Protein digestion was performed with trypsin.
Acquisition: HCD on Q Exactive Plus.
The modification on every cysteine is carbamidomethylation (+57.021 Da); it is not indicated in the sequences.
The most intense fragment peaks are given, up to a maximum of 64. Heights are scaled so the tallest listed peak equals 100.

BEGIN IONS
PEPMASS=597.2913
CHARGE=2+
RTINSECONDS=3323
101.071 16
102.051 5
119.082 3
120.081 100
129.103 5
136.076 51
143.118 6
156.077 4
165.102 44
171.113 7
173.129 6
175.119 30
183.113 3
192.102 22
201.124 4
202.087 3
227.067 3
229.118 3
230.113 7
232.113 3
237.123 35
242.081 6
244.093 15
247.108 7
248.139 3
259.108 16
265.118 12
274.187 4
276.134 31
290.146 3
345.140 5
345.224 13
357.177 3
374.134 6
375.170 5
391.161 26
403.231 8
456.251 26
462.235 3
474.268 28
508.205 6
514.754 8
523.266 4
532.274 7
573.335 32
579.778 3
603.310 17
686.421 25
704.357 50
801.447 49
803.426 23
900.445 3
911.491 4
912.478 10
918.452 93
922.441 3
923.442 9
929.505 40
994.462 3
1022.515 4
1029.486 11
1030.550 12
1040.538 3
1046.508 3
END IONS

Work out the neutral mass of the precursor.
The calculation (m/z − 1.00728) × 2 returns 1192.568 Da.

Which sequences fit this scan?
FQDVTAEIDR
P(correct): 99%
Lower-ranked matches: none

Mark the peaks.
120.081 is imm(F), 918.452 is y8, 704.357 is y6, 276.134 is b2, 175.119 is y1, 391.161 is b3, 803.426 is y7, 603.310 is y5, 259.108 is b2-NH3, 101.071 is imm(Q), 244.093 is int. QD, 1029.486 is y9-NH3, 514.754 is y9-H2O 2+, 403.231 is y3, 532.274 is y4, 173.129 is int. VT-CO, 374.134 is b3-NH3, 201.124 is int. VT, 290.146 is y2, 248.139 is a2, 229.118 is int. ID, 183.113 is int. VT-H2O, 1046.508 is y9, 900.445 is y8-H2O
Another precursor seems to contribute: YTQDLVEAVR, charge 2, m/z 597.31; its peaks: 265.118 is b2, 274.187 is y2, 345.224 is y3, 474.268 is y4, 508.205 is b4, 573.335 is y5, 686.421 is y6, 801.447 is y7, 929.505 is y8, 1030.550 is y9